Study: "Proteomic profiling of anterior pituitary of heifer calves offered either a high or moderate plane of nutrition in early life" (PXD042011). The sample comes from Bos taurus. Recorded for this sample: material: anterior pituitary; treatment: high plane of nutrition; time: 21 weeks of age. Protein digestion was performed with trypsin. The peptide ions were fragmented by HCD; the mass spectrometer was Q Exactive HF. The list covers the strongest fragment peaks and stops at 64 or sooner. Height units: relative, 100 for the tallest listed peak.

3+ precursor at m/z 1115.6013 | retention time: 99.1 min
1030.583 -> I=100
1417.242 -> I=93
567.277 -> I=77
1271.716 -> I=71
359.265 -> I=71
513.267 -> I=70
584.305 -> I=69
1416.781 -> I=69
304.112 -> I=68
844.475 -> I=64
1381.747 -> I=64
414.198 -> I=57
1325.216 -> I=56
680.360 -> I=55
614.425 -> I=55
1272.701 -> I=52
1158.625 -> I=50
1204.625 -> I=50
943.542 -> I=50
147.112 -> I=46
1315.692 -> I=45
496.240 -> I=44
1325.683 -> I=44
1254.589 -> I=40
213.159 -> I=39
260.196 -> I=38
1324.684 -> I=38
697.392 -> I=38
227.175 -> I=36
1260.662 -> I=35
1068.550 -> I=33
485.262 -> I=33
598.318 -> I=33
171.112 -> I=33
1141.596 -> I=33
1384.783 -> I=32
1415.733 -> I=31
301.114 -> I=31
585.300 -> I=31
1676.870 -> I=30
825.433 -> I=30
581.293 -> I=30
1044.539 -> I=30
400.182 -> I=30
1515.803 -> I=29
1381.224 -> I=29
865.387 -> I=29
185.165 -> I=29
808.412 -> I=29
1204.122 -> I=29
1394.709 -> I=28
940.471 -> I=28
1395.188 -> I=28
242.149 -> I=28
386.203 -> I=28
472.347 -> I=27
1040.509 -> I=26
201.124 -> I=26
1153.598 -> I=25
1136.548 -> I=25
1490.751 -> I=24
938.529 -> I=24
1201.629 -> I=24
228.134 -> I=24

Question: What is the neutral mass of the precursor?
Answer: Subtract 1.00728 from the m/z and multiply the result by 3: 3343.782 Da.

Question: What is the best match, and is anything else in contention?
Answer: VADNLAIQLTAVTDDKYEILQSVDDAAIVIK [0.99]

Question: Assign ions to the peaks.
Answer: y1 at 147.11, b2 at 171.11, internal IV-CO at 185.17, internal VT at 201.12, internal IV at 213.16, internal IL at 227.18, internal NL at 228.13, internal IQ at 242.15, y2 at 260.20, internal ADN at 301.11, y3 at 359.27, b4 at 400.18, internal ADNL at 414.20, y4 at 472.35, b5-NH3 at 496.24, b5 at 513.27, b6-NH3 at 567.28, b6 at 584.31, y6 at 614.43, b7-NH3 at 680.36, b7 at 697.39, b8-NH3 at 808.41, b8 at 825.43, y8 at 844.48, b9 at 938.53, y9 at 943.54, y10 at 1030.58, y19(2+) at 1068.55, y11-NH3 at 1141.60, y21(2+) at 1153.60, y11 at 1158.63, b22(2+) at 1201.63, y22(2+) at 1204.12, y22(2+) M+1 at 1204.63, y23(2+) at 1260.66, y12 at 1271.72, y24-H2O(2+) at 1315.69, y24(2+) at 1324.68, y25(2+) at 1381.22, y13 at 1384.78, y26(2+) at 1416.78